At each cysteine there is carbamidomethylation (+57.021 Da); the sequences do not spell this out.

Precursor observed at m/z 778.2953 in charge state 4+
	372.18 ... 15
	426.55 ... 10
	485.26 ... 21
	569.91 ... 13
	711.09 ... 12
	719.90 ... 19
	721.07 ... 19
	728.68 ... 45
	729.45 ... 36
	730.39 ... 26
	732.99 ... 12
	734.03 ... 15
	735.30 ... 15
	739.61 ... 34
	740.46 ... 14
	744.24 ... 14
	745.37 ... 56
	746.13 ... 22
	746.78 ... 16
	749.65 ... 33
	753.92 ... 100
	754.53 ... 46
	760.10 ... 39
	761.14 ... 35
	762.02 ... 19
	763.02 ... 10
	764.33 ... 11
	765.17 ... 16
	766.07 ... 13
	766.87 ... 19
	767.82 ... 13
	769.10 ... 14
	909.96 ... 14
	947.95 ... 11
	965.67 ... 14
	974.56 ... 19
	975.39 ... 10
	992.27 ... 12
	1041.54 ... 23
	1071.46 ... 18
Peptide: HNQGDS[Phospho]DDDVEEAHPMDGNDSDYDPKK
Certainty: 90%
Modifications: phosphorylation on S6 | Elemental formula: C121H177N36O57PS | Bonds covered: 7 of 26 | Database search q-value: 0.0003 | Protein match: REST corepressor 3 (Rcor3, Q6PGA0) | Neutral mass: 3109.152 Da | Stretches of unproven order: H1-D7, D8-V10, E12-A13, H14-D17, G18-S21, D22-D24, P25-K27
Matched peaks: y3 (372.18) | y6 (765.17) | y10^2 (569.91) | y16^2 (909.96) | y17^2 (974.56) | y20^3 (760.10) | b13^2 (746.78) | precursor-H3PO4^4 (753.92)

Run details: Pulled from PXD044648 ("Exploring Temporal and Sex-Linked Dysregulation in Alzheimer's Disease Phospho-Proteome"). Sample from Mus musculus. Experimental condition: material: hippocampus; time: 9 months of age; extract: TiO2-enriched phosphopeptides. The sample was digested using trypsin. Mass spectrometer: LTQ Orbitrap Elite. Fragmentation method: CID. The fragment scans are low resolution (about ±0.5 m/z).